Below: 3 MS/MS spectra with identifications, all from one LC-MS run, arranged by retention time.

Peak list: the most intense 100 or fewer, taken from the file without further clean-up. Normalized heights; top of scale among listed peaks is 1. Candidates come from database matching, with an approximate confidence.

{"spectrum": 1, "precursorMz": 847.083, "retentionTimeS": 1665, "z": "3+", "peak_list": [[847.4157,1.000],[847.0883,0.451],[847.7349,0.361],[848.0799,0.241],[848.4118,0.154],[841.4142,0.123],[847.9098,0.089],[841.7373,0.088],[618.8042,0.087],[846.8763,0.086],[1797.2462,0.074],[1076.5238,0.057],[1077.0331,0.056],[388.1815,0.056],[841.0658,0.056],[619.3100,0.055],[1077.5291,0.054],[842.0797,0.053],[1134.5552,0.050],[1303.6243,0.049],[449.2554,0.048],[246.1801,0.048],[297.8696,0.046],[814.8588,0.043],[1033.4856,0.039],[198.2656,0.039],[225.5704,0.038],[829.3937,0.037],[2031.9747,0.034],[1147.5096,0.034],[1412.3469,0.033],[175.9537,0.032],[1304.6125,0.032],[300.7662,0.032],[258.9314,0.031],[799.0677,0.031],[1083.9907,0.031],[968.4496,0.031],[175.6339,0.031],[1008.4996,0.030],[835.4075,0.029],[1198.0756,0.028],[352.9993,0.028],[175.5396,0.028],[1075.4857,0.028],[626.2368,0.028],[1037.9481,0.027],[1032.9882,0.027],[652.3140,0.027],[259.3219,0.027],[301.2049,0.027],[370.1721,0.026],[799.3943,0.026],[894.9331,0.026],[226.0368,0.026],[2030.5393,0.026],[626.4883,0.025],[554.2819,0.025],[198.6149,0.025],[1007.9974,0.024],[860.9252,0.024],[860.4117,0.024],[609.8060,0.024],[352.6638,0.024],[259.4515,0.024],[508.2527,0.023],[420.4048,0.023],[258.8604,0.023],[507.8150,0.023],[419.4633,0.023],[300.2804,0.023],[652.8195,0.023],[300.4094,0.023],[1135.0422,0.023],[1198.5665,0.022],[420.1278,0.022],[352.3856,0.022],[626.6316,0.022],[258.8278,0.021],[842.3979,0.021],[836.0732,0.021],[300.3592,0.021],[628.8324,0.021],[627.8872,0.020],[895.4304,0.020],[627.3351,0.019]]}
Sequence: GSKDHNIRAQEPESGLSEETQVK (probable, 90%)
Assignments: 841.41 (prec-NH3+++), 618.80 (b11++), 1076.52 (y19++), 1077.03 (y19++ isotope), 388.18 (b4), 841.07 (prec-H2O+++), 619.31 (b11++ isotope), 1077.53 (y19++ 2nd isotope), 1303.62 (y12), 246.18 (y2), 1033.49 (b19++ isotope), 1147.51 (b21++), 968.45 (b18++), 1008.50 (y18++ isotope), 1198.08 (y21++), 1032.99 (b19++), 652.31 (y12++), 370.17 (b4-H2O), 894.93 (b17-H2O++), 554.28 (b10++), 1008.00 (y18++), 860.41 (b16++), 609.81 (b11-H2O++), 652.82 (y12++ isotope), 895.43 (b17-H2O++ isotope)

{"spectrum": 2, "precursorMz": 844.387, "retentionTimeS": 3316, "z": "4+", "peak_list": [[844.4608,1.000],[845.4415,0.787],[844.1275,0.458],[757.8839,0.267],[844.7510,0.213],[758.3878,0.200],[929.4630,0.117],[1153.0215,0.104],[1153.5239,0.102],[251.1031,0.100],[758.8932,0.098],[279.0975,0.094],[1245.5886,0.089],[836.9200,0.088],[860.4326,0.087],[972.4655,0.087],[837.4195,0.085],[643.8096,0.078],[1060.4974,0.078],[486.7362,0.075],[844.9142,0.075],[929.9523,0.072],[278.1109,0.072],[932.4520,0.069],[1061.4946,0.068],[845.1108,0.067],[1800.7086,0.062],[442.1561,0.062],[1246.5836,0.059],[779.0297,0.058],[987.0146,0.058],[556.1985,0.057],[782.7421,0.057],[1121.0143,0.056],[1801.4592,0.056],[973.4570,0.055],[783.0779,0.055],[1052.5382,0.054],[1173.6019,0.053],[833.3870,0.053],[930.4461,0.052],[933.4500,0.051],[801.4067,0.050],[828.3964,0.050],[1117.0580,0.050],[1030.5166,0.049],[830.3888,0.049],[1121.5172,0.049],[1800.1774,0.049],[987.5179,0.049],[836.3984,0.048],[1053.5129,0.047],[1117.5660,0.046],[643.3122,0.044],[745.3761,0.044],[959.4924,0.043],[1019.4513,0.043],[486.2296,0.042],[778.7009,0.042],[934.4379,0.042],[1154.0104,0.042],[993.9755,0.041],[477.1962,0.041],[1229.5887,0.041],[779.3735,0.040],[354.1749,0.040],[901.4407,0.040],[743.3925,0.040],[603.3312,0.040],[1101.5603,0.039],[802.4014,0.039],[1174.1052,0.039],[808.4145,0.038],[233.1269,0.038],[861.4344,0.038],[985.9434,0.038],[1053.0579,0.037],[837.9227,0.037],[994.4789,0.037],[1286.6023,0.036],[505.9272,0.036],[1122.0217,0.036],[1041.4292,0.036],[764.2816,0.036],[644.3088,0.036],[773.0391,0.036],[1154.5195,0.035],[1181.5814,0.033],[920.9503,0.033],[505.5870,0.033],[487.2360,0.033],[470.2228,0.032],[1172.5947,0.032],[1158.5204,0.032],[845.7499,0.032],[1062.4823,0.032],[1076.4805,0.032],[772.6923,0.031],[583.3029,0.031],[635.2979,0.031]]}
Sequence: DYYNPQPYPSYEGGAGTPSGTAAAVAADKYHR (secure, 99%)
Assignments: 757.88 (y15++), 758.39 (y15++ isotope), 929.46 (y20++), 251.10 (a2), 758.89 (y15++ 2nd isotope), 279.10 (b2), 836.92 (y17++), 860.43 (y7), 837.42 (y17++ isotope), 442.16 (b3), 779.03 (y24+++ isotope), 556.20 (b4), 828.40 (y17-NH3++), 1030.52 (y9), 959.49 (y8), 486.23 (PQPY internal), 778.70 (y24+++), 993.98 (y21++), 477.20 (PSYE internal), 603.33 (y4), 1101.56 (y10), 808.41 (y16++), 861.43 (y7 isotope), 837.92 (y17++ 2nd isotope), 994.48 (y21++ isotope), 1041.43 (b8), 764.28 (b6-NH3), 920.95 (y20-NH3++), 505.59 (y15+++), 1172.59 (y11)

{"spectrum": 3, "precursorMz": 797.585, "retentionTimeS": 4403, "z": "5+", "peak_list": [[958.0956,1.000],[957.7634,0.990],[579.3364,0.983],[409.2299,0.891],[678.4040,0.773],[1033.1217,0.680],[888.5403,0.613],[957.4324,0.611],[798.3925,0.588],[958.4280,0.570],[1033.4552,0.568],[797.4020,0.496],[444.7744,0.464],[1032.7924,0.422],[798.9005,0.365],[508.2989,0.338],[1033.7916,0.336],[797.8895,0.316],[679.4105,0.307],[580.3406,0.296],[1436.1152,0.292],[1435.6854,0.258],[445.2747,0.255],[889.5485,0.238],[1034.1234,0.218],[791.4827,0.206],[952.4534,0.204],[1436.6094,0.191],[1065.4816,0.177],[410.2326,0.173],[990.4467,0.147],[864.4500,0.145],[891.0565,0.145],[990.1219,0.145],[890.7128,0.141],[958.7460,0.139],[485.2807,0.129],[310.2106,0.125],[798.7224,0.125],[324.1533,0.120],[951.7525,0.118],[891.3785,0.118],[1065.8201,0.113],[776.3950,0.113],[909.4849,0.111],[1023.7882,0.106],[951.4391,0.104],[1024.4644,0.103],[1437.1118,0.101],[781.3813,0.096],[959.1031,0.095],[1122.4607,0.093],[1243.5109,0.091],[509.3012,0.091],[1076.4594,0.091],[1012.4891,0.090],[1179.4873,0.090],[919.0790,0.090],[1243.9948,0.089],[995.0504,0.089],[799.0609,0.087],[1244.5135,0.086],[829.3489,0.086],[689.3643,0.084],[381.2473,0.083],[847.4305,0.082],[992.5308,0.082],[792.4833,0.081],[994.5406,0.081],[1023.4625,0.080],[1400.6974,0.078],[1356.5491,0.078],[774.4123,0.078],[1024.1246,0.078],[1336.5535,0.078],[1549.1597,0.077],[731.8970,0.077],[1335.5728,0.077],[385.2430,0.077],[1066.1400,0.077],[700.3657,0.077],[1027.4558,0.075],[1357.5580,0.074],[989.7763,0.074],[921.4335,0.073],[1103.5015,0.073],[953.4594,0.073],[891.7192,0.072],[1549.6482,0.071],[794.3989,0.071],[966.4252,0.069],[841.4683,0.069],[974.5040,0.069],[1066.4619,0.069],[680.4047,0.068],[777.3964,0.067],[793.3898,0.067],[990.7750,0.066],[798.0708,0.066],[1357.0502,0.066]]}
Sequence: SLAIELLDKVNNPDHSTYHDFDDDDPEPLVAVPHR (probable, 90%)
Assignments: 958.10 (b25+++ 2nd isotope), 957.76 (b25+++ isotope), 579.34 (y5), 409.23 (y3), 678.40 (y6), 1033.12 (b27+++ isotope), 888.54 (y8), 957.43 (b25+++), 958.43 (b25+++ 3rd isotope), 1033.46 (b27+++ 2nd isotope), 444.77 (y8++), 1032.79 (b27+++), 508.30 (y4), 1033.79 (b27+++ 3rd isotope), 679.41 (y6 isotope), 580.34 (y5 isotope), 445.27 (y8++ isotope), 889.55 (y8 isotope), 791.48 (y7), 410.23 (y3 isotope), 310.21 (PLV internal), 324.15 (PEP internal), 509.30 (y4 isotope), 919.08 (b24+++), 381.25 (PLVA internal), 792.48 (y7 isotope), 385.24 (b4), 989.78 (b26+++)

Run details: In terms of species, the sample is from Homo sapiens. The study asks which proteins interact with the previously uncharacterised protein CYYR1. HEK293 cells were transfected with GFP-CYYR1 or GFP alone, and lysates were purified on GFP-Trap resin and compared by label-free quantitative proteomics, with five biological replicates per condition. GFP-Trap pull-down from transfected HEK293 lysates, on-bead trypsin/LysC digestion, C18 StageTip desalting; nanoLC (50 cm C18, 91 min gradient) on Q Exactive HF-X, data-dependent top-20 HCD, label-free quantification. Recorded for this sample: strain: HEK293; material: cell lysate; extract: GFP-Trap affinity pull-down. Peptides were produced with trypsin as the protease. Instrument: Q Exactive HF-X; fragmentation: HCD.